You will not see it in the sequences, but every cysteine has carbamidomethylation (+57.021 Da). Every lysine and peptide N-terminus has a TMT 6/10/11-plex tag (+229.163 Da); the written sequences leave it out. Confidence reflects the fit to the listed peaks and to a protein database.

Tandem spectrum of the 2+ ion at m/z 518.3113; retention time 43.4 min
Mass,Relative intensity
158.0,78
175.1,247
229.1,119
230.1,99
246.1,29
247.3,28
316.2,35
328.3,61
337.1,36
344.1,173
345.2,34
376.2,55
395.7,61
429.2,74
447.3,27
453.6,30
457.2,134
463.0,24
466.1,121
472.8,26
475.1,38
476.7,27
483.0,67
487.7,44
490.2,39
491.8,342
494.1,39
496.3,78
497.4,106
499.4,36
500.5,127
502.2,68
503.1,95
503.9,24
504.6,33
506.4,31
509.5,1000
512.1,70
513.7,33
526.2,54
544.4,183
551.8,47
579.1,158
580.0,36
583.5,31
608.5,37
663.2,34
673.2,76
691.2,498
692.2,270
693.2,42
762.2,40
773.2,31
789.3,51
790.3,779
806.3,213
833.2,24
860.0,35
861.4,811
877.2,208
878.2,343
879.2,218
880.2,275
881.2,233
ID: NLSFVAR (confidence 0.98)
Modifications: only the fixed ones | Elemental formula: C44[13C]4H79N12[15N]O12 | Error: +0.5 ppm | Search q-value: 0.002 | Order not shown by the fragments: none
Identified fragments:
- 509.5: prec-H2O++
- 861.4: b6+
- 790.3: b5+
- 691.2: b4+
- 491.8: y4+
- 175.1: y1+
- 544.4: b3+
- 344.1: b1+
- 579.1: y5+
- 457.2: b2+
- 229.1: y2-NH3+
- 158.0: y1-NH3+
- 429.2: a2+
- 526.2: b3-H2O+
- 475.1: y4-NH3+
- 580.0: y5+ isotope
- 316.2: a1+
- 246.1: y2+

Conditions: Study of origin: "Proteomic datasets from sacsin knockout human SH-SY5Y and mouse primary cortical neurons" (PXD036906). The sample was obtained from Mus musculus. The proteins underwent trypsin digestion. These are CID spectra. Expect fragment mass errors of up to 0.5 m/z.